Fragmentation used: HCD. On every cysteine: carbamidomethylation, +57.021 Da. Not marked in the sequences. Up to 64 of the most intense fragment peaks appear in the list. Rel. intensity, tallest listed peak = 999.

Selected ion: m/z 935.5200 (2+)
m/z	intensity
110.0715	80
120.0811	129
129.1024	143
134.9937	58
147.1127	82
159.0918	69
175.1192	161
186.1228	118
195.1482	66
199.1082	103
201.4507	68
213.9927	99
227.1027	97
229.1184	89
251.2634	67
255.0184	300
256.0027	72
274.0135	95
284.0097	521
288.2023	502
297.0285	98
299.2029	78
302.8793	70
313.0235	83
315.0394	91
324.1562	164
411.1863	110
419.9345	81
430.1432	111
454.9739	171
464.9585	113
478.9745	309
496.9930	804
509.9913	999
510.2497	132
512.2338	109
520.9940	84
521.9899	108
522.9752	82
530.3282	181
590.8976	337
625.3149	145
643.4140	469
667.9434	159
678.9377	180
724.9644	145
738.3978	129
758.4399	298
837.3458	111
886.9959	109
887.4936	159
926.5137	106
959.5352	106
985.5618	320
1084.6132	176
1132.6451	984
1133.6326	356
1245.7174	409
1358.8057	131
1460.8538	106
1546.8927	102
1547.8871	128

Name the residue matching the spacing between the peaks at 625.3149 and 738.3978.
Subtraction gives 113.0829, which matches the residue mass of leucine or isoleucine (L/I) (113.0841).

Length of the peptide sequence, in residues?
The peptide is 16 residues long.

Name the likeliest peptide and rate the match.
PPESTLIFNIDLLEIR [0.99]

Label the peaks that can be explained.
120.0811 immonium F
175.1192 y1+
288.2023 y2+
324.1562 b3+
411.1863 b4+
512.2338 b5+
530.3282 y4+
625.3149 b6+
643.4140 y5+
738.3978 b7+
758.4399 y6+
886.9959 y15++
887.4936 y15++ 13C
926.5137 p-H2O++
985.5618 y8+
1132.6451 y9+
1245.7174 y10+
1358.8057 y11+
1546.8927 y13+
1547.8871 y13+ 13C

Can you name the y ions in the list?
y1, y2, y4, y5, y6, y8, y9, y10, y11, y13 and y15.

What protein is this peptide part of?
Peptidyl-prolyl cis-trans isomerase FKBP14 (FKBP14, Q9NWM8), residues 120 to 135.

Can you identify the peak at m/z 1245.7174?
m/z 1245.7174 corresponds to y10+, i.e. the last 10 residues (IFNIDLLEIR), charge 1+.

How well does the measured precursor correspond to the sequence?
By calculation the m/z is 935.5197, which means an error of +0.4 ppm.